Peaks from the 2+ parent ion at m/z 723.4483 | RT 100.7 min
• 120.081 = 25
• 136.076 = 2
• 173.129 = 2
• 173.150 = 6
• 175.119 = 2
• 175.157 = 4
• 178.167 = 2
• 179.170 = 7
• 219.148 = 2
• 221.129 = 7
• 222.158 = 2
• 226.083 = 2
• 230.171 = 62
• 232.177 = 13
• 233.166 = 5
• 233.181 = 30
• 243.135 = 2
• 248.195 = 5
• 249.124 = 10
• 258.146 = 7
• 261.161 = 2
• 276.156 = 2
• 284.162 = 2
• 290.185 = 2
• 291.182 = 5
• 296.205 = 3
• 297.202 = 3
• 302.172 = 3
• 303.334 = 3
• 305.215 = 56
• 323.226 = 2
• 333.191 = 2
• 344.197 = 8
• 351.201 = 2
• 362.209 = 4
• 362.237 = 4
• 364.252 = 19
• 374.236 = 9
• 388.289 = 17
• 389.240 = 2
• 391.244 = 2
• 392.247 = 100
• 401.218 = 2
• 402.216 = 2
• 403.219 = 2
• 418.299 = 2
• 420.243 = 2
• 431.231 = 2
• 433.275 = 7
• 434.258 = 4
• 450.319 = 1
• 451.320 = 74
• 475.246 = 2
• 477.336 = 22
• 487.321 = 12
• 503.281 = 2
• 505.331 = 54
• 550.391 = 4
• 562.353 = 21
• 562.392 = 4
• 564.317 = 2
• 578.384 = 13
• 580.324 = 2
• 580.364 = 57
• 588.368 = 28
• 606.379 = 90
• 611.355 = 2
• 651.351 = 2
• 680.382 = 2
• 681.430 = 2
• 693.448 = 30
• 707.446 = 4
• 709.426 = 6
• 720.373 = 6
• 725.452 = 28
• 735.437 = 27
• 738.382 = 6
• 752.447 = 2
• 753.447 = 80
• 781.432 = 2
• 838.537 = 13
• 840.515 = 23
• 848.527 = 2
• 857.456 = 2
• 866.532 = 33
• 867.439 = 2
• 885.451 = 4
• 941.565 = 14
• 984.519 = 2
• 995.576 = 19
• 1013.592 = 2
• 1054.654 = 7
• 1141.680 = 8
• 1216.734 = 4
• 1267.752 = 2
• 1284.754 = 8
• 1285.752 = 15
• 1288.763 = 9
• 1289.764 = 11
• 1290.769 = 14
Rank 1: (+304.21)-SLTFIEK(+304.21)
ID confidence: 98%
Alternative assignments: none found
Mods: a TMTpro tag on the N-terminus and a TMTpro tag on K7; Explained intensity: 71%
Assigned peaks: {"y1": 451.320, "y2": 580.364, "y3": 693.448, "y4": 840.515, "y5": 941.565, "y6": 1054.654, "b1": 392.247, "b2": 505.331, "b3": 606.379, "b4": 753.447, "b5": 866.532, "b6": 995.576, "y2-H2O": 562.353, "b2-H2O": 487.321, "b3-H2O": 588.368, "b4-H2O": 735.437, "b5-H2O": 848.527, "a1": 364.252, "a2": 477.336, "a3": 578.384, "a4": 725.452, "a5": 838.537, "internal TF-CO": 221.129, "internal FI-CO": 233.166, "internal IE": 243.135, "internal TF": 249.124, "internal FI": 261.161, "internal LTF-H2O": 344.197, "internal LTF": 362.209, "F immonium": 120.081, "tag ion": 305.215}

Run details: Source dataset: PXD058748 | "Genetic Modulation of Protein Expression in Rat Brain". Species sampled: Rattus norvegicus. Sample details: material: whole brain. Digestion was done with trypsin. For these measurements the instrument was Orbitrap Fusion and fragmentation was done by HCD.